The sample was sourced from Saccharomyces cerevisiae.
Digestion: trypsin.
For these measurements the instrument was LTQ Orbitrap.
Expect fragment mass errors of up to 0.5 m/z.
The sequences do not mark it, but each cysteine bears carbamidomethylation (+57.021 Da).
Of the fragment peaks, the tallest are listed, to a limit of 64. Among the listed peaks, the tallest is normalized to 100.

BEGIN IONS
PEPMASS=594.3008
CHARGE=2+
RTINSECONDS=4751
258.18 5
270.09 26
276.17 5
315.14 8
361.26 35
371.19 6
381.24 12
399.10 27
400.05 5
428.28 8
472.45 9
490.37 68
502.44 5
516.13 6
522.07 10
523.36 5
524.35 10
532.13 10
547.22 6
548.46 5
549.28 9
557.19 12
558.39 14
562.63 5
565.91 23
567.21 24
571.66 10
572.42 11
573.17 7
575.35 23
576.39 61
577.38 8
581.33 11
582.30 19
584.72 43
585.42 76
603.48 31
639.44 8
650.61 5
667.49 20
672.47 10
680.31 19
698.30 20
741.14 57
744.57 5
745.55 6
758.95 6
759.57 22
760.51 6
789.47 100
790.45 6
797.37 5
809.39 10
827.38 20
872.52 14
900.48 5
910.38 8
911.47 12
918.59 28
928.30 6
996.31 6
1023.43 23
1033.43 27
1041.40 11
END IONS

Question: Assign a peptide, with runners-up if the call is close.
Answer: GPDEWLETIK (very high, 99%)

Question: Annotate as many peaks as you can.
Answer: 270.09 is b(3) | 361.26 is y(3) | 371.19 is a(4) | 381.24 is b(4)-H2O | 399.10 is b(4) | 400.05 is b(4) M+1 | 490.37 is y(4) | 565.91 is y(9)²⁺ | 567.21 is b(5)-H2O | 585.42 is p-H2O²⁺ | 603.48 is y(5) | 680.31 is b(6)-H2O | 698.30 is b(6) | 789.47 is y(6) | 790.45 is y(6) M+1 | 809.39 is b(7)-H2O | 827.38 is b(7) | 910.38 is b(8)-H2O | 918.59 is y(7) | 928.30 is b(8) | 1023.43 is b(9)-H2O | 1033.43 is y(8) | 1041.40 is b(9)